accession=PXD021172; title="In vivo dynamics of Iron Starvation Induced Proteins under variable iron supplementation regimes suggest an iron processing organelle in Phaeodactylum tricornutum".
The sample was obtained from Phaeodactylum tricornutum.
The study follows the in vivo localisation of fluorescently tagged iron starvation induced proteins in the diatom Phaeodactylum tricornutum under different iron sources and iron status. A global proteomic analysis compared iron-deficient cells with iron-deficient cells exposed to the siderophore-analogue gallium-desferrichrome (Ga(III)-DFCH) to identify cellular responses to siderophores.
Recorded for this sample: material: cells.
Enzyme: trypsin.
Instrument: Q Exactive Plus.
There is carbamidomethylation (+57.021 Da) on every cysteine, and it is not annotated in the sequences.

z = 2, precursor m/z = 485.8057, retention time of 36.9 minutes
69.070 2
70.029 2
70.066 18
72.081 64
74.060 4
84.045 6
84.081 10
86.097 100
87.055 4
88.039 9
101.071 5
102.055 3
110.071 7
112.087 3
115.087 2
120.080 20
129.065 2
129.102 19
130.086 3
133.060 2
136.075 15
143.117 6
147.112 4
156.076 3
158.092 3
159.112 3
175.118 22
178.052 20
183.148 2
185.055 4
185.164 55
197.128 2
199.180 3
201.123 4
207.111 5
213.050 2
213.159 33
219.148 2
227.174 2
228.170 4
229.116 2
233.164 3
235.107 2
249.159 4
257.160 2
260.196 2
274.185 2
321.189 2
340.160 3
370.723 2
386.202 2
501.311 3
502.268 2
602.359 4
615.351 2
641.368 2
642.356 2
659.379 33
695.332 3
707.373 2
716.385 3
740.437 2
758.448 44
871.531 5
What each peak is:
- imm(V), 72.081
- imm(T), 74.060
- imm(L/I), 86.097
- imm(N), 87.055
- imm(R-NH3), 112.087
- y1-NH3, 158.092
- y1, 175.118
- a2, 185.164
- b2, 213.159
- y2-NH3, 257.160
- y2, 274.185
- y6-H2O(2+), 321.189
- y7-H2O(2+), 370.723
- internal GTNL, 386.202
- y4, 501.311
- y5, 602.359
- y6-H2O, 641.368
- y6-NH3, 642.356
- y6, 659.379
- y7-H2O, 740.437
- y7, 758.448
- y8, 871.531
Suggested sequence: VLVGTNLVR 99%
Modifications: none
Backbone bonds with an ion: 7 of 8
Source protein: Vacuolar protein sorting-associated protein 35 (PHATR_43830, B5Y4G7)
Taxon: Phaeodactylum tricornutum
Precursor neutral mass: 969.597 Da